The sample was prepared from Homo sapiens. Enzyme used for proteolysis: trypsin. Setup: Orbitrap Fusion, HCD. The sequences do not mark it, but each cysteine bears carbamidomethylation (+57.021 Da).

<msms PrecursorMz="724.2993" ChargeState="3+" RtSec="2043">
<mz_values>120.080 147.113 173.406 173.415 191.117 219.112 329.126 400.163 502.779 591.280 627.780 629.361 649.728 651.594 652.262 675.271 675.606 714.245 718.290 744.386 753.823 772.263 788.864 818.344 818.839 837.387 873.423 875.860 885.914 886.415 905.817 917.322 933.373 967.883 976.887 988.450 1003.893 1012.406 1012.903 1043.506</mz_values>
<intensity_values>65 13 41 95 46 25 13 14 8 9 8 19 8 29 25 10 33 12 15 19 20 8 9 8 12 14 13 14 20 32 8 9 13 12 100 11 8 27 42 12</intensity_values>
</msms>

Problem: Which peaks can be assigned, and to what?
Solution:
147.113  y1
629.361  y7
744.386  y8
873.423  y9
988.450  y10
627.780  y12++
753.823  y14++
818.344  y15++
875.860  y16++
933.373  y17++
976.887  y18++
651.594  y18+++
1012.406  y19++
675.271  y19+++
219.112  b2
917.322  b8
649.728  b11++
714.245  b12++
967.883  y18-H2O++
905.817  b17-H2O++
191.117  a2
718.290  precursor-H2O+++
120.080  immonium F
818.839  y15++ 13C
1012.903  y19++ 13C

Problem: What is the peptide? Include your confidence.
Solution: {"FASDDEHDEHDEN[+0.9840]GATGPVK": "98%"}